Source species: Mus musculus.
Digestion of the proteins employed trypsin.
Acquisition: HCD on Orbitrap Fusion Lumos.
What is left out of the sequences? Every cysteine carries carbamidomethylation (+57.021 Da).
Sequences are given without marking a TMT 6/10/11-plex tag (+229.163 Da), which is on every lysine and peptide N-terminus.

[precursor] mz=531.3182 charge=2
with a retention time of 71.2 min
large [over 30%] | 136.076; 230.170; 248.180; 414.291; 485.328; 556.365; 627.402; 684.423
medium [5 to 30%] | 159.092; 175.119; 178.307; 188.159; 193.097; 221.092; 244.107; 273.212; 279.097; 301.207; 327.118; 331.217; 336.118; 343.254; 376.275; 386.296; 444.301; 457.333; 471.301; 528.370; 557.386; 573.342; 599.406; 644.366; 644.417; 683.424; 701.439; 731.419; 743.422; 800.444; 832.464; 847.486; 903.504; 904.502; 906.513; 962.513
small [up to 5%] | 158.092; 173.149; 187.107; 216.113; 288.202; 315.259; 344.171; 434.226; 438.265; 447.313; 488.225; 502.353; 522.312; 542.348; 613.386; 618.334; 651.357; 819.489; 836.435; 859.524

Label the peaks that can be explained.
158.092 → y1-NH3
159.092 → imm W
175.119 → y1
230.170 → intact tag
331.217 → b1
344.171 → y2-NH3
444.301 → b2
488.225 → y4-NH3
522.312 → prec-H2O(2+)
557.386 → b3
618.334 → y5
644.417 → b4
683.424 → b5-H2O
701.439 → b5
731.419 → y6

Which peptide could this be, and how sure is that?
TIISGWR, 0.99

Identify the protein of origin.
T-complex protein 1 subunit beta (Cct2, P80314), residues 125 to 131.